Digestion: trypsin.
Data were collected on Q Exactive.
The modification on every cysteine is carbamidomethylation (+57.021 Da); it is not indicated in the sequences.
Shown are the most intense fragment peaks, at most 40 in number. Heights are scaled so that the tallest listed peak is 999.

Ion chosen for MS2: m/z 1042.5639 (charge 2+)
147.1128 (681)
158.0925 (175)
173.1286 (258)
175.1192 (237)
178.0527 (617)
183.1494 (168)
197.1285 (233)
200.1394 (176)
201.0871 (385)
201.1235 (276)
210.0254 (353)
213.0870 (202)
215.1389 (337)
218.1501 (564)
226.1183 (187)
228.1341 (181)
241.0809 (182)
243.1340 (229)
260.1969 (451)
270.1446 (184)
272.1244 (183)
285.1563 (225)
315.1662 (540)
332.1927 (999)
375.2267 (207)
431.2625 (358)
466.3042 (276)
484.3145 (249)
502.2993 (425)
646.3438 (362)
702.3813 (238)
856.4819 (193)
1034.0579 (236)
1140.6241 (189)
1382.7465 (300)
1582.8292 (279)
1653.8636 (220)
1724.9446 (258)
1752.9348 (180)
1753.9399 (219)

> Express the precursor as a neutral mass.
2083.113 Da, calculated as (m/z − 1.00728) × 2.

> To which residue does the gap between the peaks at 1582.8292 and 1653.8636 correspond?
Difference 71.0344, in line with alanine (A) (residue mass 71.0371).

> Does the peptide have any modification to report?
Modifications to report: none.

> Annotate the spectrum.
y1 +K = 147.11 | y2 +A = 218.15 | y3 +N = 332.19 | y4 +V = 431.26 | y5 +A = 502.30 | y7 +AE = 702.38 | b2 +EL = 243.13 | b4 +KL = 484.31 | b9 = 1140.62 | b11 +IE = 1382.75 | b13 +AE = 1582.83 | b14 +A = 1653.86 | b15 +V = 1752.93 | y2-H2O = 200.14 | y2-NH3 = 201.12 | y3-NH3 = 315.17 | b4-H2O = 466.30 | a2 = 215.14 | a15 = 1724.94 | parent-NH3(2+) = 1034.06 | int EA = 201.09 | int AEA = 272.12 | int AVN = 285.16 | b15+i = 1753.94

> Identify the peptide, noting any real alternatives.
ELKLEEIERIEAEAVNAK [very high, 98%]

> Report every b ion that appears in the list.
b2, b4, b9, b11, b13, b14 and b15.